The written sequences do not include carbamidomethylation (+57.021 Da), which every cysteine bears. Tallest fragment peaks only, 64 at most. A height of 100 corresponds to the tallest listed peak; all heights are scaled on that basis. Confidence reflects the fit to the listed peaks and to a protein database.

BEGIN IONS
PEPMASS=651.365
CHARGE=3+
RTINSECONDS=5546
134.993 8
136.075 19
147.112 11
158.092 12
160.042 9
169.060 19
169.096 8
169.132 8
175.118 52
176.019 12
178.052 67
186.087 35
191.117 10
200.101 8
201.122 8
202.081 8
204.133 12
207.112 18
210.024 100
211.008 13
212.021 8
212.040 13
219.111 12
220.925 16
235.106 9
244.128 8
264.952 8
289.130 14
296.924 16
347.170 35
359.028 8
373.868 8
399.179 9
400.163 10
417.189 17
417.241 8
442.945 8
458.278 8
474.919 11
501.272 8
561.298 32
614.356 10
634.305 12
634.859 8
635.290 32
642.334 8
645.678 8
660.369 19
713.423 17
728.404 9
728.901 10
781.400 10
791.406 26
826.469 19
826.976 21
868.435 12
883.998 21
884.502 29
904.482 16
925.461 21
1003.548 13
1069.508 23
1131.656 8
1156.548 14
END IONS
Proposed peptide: GQNSLALHKVIMVGSGGVGK, 0.99
PTMs: none
Molecular formula: C84H146N26O25S
Share of listed intensity explained: 29%
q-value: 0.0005
Observed mass: 1951.073 Da
Residues whose order the peaks leave open: G1-Q2, S4-L7, G14-S15, G16-V18
Peak assignments: y1 at 147.112, a2 at 158.092, b2-NH3 at 169.060, b2 at 186.087, internal GSG at 202.081, y2 at 204.133, y6-NH3++ at 244.128, y5 at 417.241, y7 at 561.298, y13++ at 634.859, p-NH3+++ at 645.678, y8 at 660.369, y9 at 791.406, y17++ at 826.976, y18++ at 883.998, y18++ 13C at 884.502, y10 at 904.482, y11 at 1003.548, y12 at 1131.656

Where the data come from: Species listed for the study: Homo sapiens and Mus musculus. enzyme=trypsin. The peptides were measured on Q Exactive.